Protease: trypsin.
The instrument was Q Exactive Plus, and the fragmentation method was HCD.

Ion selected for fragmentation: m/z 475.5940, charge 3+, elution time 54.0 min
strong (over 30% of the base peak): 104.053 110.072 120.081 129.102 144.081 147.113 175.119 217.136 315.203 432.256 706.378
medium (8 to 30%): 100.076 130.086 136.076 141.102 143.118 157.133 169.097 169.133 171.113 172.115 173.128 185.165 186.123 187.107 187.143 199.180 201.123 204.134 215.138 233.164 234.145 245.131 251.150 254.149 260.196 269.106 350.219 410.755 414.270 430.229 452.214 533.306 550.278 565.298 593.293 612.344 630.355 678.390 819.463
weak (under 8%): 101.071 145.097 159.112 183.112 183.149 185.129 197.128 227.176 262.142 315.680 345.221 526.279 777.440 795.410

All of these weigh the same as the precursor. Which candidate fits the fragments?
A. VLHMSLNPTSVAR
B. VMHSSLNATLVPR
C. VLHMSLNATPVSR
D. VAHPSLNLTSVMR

Candidate A, VLHMSLNPTSVAR. Matching the b and y ions to the spectrum gives 8 for A, 2 for B, 5 for C and 3 for D.

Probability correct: 99%
Annotated peaks: 175.119: y1 | 345.221: y3 | 432.256: y4 | 533.306: y5 | 630.355: y6 | 315.680: y6^2 | 350.219: b3 | 795.410: b7 | 612.344: y6-H2O | 550.278: b5-H2O | 185.165: a2 | 104.053: immonium M | 110.072: immonium H